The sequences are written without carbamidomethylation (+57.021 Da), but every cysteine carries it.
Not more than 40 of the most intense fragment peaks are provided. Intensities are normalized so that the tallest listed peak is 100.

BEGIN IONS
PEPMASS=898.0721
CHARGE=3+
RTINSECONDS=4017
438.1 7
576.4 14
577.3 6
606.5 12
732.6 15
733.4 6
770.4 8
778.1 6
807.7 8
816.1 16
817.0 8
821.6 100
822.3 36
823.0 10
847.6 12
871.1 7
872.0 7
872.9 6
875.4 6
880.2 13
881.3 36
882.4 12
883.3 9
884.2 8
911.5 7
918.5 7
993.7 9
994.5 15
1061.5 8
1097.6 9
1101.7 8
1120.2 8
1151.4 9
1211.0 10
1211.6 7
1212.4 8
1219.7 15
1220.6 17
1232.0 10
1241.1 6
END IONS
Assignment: VIPGFMCQGGDFTAGN[Deamidated]GTGGESIYGAK (uncertain)
Fragment matches:
- y(4), 438.1
- y(13)^2, 606.5
- b(14)-H2O^2, 732.6
- y(19)^2, 880.2
- y(9), 881.3
- y(9) M+1, 882.4
- y(13), 1211.6

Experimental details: Protease: trypsin. Peptide fragmentation: CID. Fragments were measured at unit resolution, so match them within 0.5 m/z.